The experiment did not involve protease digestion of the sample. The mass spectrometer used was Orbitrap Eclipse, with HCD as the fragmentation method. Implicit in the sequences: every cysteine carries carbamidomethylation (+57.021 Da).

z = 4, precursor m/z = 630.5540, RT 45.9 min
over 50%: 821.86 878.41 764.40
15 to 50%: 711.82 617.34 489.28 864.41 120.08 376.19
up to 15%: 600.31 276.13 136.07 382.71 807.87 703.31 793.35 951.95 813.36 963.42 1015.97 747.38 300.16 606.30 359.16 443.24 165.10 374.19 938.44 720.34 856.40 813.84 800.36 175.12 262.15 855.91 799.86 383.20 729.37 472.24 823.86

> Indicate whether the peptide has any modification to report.
No, none.

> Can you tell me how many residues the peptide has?
Peptide length = 22 residues.

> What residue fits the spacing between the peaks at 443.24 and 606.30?
The two peaks differ by 163.06; this matches tyrosine (Y), residue mass 163.06.

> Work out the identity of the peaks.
{"y1 +R": 175.12, "y2 +S": 262.15, "y3 +N": 376.19, "y4 +I": 489.28, "y5 +Q": 617.34, "y6 +F": 764.40, "y6²⁺": 382.71, "b3²⁺ +RAT": 165.10, "b4 +N": 443.24, "b5 +Y": 606.30, "b6 +N": 720.34, "b9 +AGD": 963.42, "b13²⁺": 711.82, "b14²⁺ +Y": 793.35, "b15²⁺ +G": 821.86, "b16²⁺ +I": 878.41, "b17²⁺ +F": 951.95, "b18²⁺ +Q": 1015.97, "y3-NH3": 359.16, "y5-NH3": 600.31, "y5-H2O²⁺": 300.16, "y6-NH3": 747.38, "y6-NH3²⁺": 374.19, "y15-H2O²⁺": 855.91, "y15-NH3²⁺": 856.40, "b6-NH3": 703.31, "b15-NH3²⁺": 813.36, "internal FQ": 276.13, "imm(F)": 120.08, "imm(Y)": 136.07}

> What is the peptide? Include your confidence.
RATNYNAGDRSTDYGIFQINSR
Confidence: secure, 99%

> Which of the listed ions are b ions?
b3, b4, b5, b6, b9, b13, b14, b15, b16, b17 and b18.

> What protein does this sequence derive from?
Lysozyme C (LYZ, P61626), residues 59 to 80.